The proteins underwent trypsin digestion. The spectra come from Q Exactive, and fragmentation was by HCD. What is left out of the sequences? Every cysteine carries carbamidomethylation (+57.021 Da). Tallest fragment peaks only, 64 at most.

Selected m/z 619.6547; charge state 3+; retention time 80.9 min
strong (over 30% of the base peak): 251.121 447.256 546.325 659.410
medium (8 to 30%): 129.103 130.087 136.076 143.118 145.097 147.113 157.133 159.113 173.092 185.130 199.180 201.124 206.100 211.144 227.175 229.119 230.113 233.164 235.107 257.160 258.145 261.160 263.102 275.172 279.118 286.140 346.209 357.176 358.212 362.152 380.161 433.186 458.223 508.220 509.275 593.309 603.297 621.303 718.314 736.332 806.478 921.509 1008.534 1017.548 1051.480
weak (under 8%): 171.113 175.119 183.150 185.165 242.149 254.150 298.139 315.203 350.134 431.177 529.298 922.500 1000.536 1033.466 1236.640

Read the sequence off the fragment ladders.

Precursor record: m/z 619.6547 | charge 3+ | neutral mass 1855.942 Da.

For the y series, read from the C-terminus and start from water plus a proton (19.018):
y1 147.113: +128.095 = K
y2 275.172: +128.059 = Q
y3 346.209: +71.037 = A
y4 447.256: +101.047 = T
y5 546.325: +99.069 = V
y6 659.410: +113.085 = L/I
y7 806.478: +147.068 = F
y8 921.509: +115.031 = D
y9 1008.534: +87.025 = S
y11 1236.640: +228.106 = possibly D + L/I, or E + V, or M + P
How far from the last y ion to MH+? 620.31 = a stretch that the mass alone does not identify

b ladder as read from the N-terminus, with a proton (1.007) as the base:
b2 279.118: +278.111 = possibly F + M
b3 380.161: +101.043 = T
b(n) 508.220: +128.059 = possibly Q, or A + G
b(n) 621.303: +113.083 = L/I
b(n) 736.332: +115.029 = D
b(n) 1051.480: +315.148 = a stretch that the mass alone does not identify

b 736.332 plus y 1008.534 differs from the neutral mass plus two protons by 113.09 = L/I

Together the steps give <gap 278.111>T<gap 128.059>LDLSDFLVTAQK, with each open stretch written as its mass. L is written for L/I.

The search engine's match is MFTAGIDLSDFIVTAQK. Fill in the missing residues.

278.111: MF, 278.109 by calculation
128.059: AG, 128.059 by calculation
The whole peptide comes to 1855.939 Da, against 1855.942 measured.

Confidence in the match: confident, 99%
Assigned peaks:
m/z 546.33: y5
m/z 447.26: y4
m/z 659.41: y6
m/z 251.12: a2
m/z 346.21: y3
m/z 201.12: int. LS
m/z 806.48: y7
m/z 736.33: b7
m/z 1008.53: y9
m/z 921.51: y8
m/z 279.12: b2
m/z 258.15: y2-NH3
m/z 275.17: y2
m/z 621.30: b6
m/z 147.11: y1
m/z 229.12: int. ID
m/z 129.10: y1-H2O
m/z 1051.48: b10
m/z 603.30: b6-H2O
m/z 230.11: int. TAG
m/z 233.16: int. FI-CO
m/z 235.11: int. DF-CO
m/z 173.09: int. TA
m/z 508.22: b5
m/z 380.16: b3
m/z 286.14: int. GID
m/z 143.12: int. GI-CO
m/z 718.31: b7-H2O
m/z 433.19: b4-H2O
m/z 257.16: y2-H2O
m/z 145.10: int. TA-CO
m/z 261.16: int. FI
m/z 263.10: int. DF
m/z 130.09: y1-NH3
m/z 593.31: a6
m/z 357.18: int. AGID
m/z 362.15: b3-H2O
m/z 350.13: int. SDF
m/z 171.11: int. GI
m/z 431.18: int. DLSD
m/z 1033.47: b10-H2O
m/z 529.30: y5-NH3
m/z 1236.64: y11
m/z 242.15: int. AGI